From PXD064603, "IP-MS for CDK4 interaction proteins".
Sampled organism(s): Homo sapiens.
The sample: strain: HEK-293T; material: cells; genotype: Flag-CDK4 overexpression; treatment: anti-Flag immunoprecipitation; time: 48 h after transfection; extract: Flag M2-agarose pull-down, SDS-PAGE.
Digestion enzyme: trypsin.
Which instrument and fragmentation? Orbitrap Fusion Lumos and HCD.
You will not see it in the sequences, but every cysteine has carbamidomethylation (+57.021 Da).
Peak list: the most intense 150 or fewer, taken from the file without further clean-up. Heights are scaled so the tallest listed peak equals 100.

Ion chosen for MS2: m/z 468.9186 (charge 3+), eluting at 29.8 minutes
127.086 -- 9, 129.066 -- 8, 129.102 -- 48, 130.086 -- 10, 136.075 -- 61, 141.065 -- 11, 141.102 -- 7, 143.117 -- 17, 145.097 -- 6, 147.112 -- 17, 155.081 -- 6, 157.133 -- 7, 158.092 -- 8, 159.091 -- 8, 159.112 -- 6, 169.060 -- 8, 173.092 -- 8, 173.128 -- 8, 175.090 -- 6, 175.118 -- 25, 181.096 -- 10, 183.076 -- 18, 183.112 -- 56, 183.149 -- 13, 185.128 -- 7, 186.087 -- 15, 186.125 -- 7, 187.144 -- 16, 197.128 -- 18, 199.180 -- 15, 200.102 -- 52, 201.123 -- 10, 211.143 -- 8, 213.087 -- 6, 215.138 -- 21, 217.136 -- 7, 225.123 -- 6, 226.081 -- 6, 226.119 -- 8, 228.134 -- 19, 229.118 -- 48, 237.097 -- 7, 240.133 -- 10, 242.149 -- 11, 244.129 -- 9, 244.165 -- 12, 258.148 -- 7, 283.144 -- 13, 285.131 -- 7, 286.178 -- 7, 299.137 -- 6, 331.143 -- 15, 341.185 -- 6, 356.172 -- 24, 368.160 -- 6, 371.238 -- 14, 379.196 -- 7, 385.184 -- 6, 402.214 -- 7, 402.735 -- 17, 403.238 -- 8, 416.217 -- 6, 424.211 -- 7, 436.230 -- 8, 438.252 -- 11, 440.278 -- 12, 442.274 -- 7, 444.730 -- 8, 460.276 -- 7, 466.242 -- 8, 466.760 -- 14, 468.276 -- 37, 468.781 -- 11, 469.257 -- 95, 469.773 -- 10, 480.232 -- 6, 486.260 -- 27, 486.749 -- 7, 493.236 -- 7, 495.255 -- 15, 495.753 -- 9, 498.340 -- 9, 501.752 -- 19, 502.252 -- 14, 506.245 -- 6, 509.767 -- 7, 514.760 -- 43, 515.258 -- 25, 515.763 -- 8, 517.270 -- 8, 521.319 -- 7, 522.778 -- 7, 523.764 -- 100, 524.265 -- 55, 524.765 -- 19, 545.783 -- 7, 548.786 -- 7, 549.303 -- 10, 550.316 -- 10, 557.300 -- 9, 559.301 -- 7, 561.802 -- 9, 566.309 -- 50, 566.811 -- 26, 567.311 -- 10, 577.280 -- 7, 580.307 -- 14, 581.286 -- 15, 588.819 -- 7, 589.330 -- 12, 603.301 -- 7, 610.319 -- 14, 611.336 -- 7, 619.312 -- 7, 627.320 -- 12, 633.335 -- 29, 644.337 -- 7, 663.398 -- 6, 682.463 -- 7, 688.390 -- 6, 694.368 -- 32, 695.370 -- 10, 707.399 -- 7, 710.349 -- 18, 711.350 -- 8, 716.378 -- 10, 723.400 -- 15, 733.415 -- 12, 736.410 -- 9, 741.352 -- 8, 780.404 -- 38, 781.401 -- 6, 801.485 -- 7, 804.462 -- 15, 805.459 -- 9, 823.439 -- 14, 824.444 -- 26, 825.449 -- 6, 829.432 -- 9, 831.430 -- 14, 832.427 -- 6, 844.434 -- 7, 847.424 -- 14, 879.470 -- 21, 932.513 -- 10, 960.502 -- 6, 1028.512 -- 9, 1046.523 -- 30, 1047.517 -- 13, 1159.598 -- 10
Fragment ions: 200.102 (b(2) +AQ), 331.143 (b(3) +M), 581.286 (b(5) +LH), 694.368 (b(6) +L), 831.430 (b(7) +H), 416.217 (b(7)^2), 444.730 (b(8)^2 +G), 495.255 (b(9)^2 +T), 1046.523 (b(10) +G), 523.764 (b(10)^2), 1159.598 (b(11) +I), 580.307 (b(11)^2), 644.337 (b(12)^2 +Q), 228.134 (y(2)-18), 229.118 (y(2)-17), 557.300 (y(6)-17), 183.076 (b(2)-17), 1028.512 (b(10)-18), 514.760 (b(10)-18^2), 495.753 (b(9)^2+i), 515.258 (b(10)-18^2+i), 515.763 (b(10)-18^2+2i), 524.265 (b(10)^2+i), 524.765 (b(10)^2+2i), 695.370 (b(6)+i), 832.427 (b(7)+i)
Top hit: AQMLHLHGTGIQV
Posterior probability: 0.99
Modified residues: none | Chemical formula: C61H101N19O17S | Theoretical neutral mass: 1403.7344 Da | Explained intensity: 27% | Cleavages seen: 10 of 12 | Protein: Ephrin type-A receptor 7 (EPHA7, Q15375) | Protein positions: 986-998 | Observed mass: 1403.734 Da